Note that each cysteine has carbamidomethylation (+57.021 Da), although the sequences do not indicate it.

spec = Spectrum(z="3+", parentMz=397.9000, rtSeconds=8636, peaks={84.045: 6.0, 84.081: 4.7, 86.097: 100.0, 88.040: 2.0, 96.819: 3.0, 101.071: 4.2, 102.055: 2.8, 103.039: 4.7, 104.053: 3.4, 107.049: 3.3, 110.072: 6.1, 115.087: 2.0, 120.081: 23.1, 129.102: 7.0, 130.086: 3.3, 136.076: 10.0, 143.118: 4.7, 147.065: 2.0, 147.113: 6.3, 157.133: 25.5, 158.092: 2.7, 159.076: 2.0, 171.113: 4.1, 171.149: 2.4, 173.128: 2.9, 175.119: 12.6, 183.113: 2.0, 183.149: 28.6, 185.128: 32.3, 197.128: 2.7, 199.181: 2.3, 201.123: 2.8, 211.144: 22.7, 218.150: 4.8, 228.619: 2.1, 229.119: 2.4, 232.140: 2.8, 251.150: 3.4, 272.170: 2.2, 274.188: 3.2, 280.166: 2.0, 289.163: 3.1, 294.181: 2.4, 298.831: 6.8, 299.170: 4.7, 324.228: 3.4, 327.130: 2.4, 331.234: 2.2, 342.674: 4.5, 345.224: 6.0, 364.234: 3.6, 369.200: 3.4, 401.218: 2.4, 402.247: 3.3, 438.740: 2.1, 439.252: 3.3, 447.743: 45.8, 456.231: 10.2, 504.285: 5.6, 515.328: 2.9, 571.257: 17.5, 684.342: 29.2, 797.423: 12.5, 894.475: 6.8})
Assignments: immonium L/I at 86.097 | immonium D at 88.040 | immonium H at 110.072 | a2 at 157.133 | y1-NH3 at 158.092 | y1 at 175.119 | internal LP-CO at 183.149 | b2 at 185.128 | internal LD-CO at 201.123 | internal LP at 211.144 | y4^2+ at 228.619 | internal LD at 229.119 | y2 at 232.140 | y8^3+ at 298.831 | internal LPL at 324.228 | y6^2+ at 342.674 | y3 at 369.200 | y8-H2O^2+ at 438.740 | internal PLLD at 439.252 | y8^2+ at 447.743 | y4 at 456.231 | y9^2+ at 504.285 | y5 at 571.257 | y6 at 684.342 | y7 at 797.423 | y8 at 894.475
Ranked matches:
1) IALPLLDSHGR	confident
Bonds covered: 9 of 10
Neutral mass: 1190.678 Da

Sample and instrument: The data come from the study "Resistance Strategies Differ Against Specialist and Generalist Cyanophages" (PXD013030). Cleavage enzyme: trypsin. MS instrument: Q Exactive | fragmentation: HCD.